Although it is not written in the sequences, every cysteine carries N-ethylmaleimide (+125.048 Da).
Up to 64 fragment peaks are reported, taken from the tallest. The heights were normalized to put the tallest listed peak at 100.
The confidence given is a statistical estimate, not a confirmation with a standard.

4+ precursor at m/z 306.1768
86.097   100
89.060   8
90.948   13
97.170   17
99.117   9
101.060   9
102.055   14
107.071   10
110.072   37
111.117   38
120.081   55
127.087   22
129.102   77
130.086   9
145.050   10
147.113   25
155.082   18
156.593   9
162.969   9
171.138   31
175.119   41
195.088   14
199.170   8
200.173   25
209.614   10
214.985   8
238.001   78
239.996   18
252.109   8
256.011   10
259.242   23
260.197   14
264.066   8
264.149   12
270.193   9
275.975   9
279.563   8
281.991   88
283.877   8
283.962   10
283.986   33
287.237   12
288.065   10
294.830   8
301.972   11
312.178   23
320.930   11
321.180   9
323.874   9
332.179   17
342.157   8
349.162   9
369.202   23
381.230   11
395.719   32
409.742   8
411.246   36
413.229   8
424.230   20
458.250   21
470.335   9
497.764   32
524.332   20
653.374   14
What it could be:
1. VKFGHEIVHR - 0.99
Elemental formula: C56H88N18O13 | Calculated mass: 1220.6778 Da | Precursor error: +0.2 ppm | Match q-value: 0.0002 | Measured neutral mass: 1220.678 Da | Residues whose order the peaks leave open: V1-K2
Assigned peaks: immonium L/I at 86.097; immonium F at 120.081; y1 at 175.119; immonium H at 110.072; y3 at 411.246; y6^2 at 395.719; y8^2 at 497.764; y2 at 312.178; y7^2 at 424.230; y4 at 524.332; y8^3 at 332.179; immonium E at 102.055; y5 at 653.374; y6^3 at 264.149; y2^2 at 156.593; FGH internal at 342.157

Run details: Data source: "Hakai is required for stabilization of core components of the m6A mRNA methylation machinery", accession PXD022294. The biological source of the sample is Drosophila melanogaster. The sample: strain: S2R+; material: cells; genotype: control knockdown (lacZ dsRNA). Enzyme: trypsin. MS instrument: Q Exactive Plus | fragmentation: HCD.